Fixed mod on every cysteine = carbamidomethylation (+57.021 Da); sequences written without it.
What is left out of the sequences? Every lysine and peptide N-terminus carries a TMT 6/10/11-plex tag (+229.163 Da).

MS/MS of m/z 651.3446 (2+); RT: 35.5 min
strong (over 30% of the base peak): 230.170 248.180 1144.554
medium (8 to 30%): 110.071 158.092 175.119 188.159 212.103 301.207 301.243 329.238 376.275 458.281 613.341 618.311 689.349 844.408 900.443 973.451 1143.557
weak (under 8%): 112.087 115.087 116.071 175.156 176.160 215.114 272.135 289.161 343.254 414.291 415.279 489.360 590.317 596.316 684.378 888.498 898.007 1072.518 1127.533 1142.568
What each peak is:
175.119,y1 +R
289.161,y3 +GG
613.341,y6 +PNL
684.378,y7 +A
844.408,y8 +C
973.451,y9 +E
329.238,b1 +V
458.281,b2 +E
618.311,b3 +C
689.349,b4 +A
900.443,b6 +PN
158.092,y1-17
215.114,y2-17
272.135,y3-17
596.316,y6-17
301.243,a1
590.317,a3
112.087,imm R-17
230.170,cleaved tag
Peptide call: VECAPNLGGR (confidence 99%)
Modified residues: only the fixed ones
Calculated mass: 1300.6761 Da
Mass error: -1.1 ppm
Explained intensity: 57%
Cleavages seen: 7 of 9
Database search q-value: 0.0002
Source protein: Perforin 1.2 (LOC100693881, I3J629)
Location: 581-590
Species: Oreochromis niloticus
Measured neutral mass: 1300.675 Da
Order taken from the database: P5-N6

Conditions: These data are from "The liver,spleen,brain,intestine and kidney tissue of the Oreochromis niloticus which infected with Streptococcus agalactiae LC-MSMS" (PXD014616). The analysed material came from Oreochromis niloticus niloticus. Experimental condition: fraction: 10. Peptides were generated by digestion with trypsin. MS2 spectra: HCD, acquired on Q Exactive.